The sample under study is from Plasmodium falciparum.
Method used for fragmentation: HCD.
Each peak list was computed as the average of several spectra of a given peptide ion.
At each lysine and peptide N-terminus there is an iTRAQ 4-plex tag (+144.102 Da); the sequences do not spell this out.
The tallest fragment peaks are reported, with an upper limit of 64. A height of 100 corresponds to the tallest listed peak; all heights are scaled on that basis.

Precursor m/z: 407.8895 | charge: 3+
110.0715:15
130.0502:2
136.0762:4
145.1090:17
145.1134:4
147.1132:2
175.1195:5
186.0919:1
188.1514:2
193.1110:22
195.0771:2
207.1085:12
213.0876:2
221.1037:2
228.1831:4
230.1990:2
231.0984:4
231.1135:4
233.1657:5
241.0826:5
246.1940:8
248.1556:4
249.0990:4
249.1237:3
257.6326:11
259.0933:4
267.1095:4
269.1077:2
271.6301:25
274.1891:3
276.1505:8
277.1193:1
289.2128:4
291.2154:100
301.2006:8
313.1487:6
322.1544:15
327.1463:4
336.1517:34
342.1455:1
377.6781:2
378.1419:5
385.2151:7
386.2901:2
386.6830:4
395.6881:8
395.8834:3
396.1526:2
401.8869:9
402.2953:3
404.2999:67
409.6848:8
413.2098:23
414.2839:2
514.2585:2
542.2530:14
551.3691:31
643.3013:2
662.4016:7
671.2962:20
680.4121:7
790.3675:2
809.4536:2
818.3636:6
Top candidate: MHEEFLK (almost certain)
Elemental formula: C50[13C]6H88N12[15N]2O14S; Calculated monoisotopic mass: 1220.6467 Da; Matched intensity: 77%; Backbone bonds with an ion: 6 of 6
Matched peaks: y1 at 291.2154; y2 at 404.2999; y3 at 551.3691; y4 at 680.4121; y5 at 809.4536; b1 at 276.1505; b2 at 413.2098; b2(2+) at 207.1085; b3 at 542.2530; b3(2+) at 271.6301; b4 at 671.2962; b4(2+) at 336.1517; b5 at 818.3636; b5(2+) at 409.6848; y1-17 at 274.1891; y2-18 at 386.2901; y4-18 at 662.4016; b4-18(2+) at 327.1463; a1 at 248.1556; a2 at 385.2151; a3 at 514.2585; a4 at 643.3013; a5 at 790.3675; parent-18(3+) at 401.8869; int. EE-28 at 231.0984; int. EE-18 at 241.0826; int. HE-18 at 249.0990; int. EF-28 at 249.1237; int. EE at 259.0933; int. HE at 267.1095; int. EF at 277.1193; int. HEE-18 at 378.1419; int. HEE at 396.1526; immonium H at 110.0715; cleaved tag at 145.1090